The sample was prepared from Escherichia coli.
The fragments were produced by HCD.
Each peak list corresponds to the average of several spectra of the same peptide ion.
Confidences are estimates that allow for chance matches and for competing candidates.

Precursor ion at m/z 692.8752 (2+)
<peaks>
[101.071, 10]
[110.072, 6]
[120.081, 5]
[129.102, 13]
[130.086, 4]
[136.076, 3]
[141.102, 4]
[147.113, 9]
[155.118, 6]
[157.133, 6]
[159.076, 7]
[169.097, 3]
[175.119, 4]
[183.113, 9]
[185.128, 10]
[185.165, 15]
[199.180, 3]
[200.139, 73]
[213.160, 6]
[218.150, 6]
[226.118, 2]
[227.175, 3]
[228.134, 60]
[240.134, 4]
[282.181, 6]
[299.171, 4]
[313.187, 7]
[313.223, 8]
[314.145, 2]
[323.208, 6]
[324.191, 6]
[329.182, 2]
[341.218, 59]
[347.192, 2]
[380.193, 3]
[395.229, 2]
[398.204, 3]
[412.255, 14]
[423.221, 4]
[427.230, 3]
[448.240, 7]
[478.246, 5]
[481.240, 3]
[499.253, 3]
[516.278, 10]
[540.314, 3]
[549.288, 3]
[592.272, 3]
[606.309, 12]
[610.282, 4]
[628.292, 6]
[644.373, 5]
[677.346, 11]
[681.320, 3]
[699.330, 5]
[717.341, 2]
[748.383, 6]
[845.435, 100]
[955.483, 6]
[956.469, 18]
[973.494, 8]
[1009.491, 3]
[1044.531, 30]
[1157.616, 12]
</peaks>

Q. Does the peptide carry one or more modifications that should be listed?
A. No, there is none to report.

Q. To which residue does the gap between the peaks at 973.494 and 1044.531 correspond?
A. The gap equals 71.037 and corresponds to alanine (A), which has a residue mass of 71.037.

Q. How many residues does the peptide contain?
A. Residues: 14.

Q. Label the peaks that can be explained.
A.
mz,ion
845.435,y_9
200.139,a_2
228.134,b_2
341.218,b_3
1044.531,y_11
956.469,y_10-NH3
412.255,b_4
129.102,y_1-H2O
606.309,y_6
1157.616,y_12
677.346,y_7
101.071,immonium Q
185.128,int LA
147.113,y_1
313.223,a_3
973.494,y_10
313.187,int LAQ
159.076,int GT
448.240,y_4
324.191,b_3-NH3
748.383,y_8
323.208,b_3-H2O
218.150,y_2
955.483,y_10-H2O
157.133,int LA-CO
478.246,y_10-H2O++
130.086,y_1-NH3
141.102,int PA-CO
423.221,y_9++
240.134,int PAA
227.175,int LL
549.288,y_5
199.180,int LL-CO
540.314,b_5
169.097,int PA
499.253,int PAAGTT
398.204,int PAAGT
226.118,int QP
347.192,y_3
395.229,b_4-NH3
329.182,y_3-H2O

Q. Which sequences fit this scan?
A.
- NLLAQPAAGTTEAK, high

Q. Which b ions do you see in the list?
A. b2, b3, b4 and b5.

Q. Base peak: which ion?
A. The peak at m/z 845.435 belongs to y_9, i.e. the last 9 residues (PAAGTTEAK), charge 1+.

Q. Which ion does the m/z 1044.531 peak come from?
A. m/z: 1044.531 | Ion: y_11 | Description: the last 11 residues (AQPAAGTTEAK), charge 1+

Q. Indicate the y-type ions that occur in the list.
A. y1, y2, y3, y4, y5, y6, y7, y8, y9, y10, y11 and y12.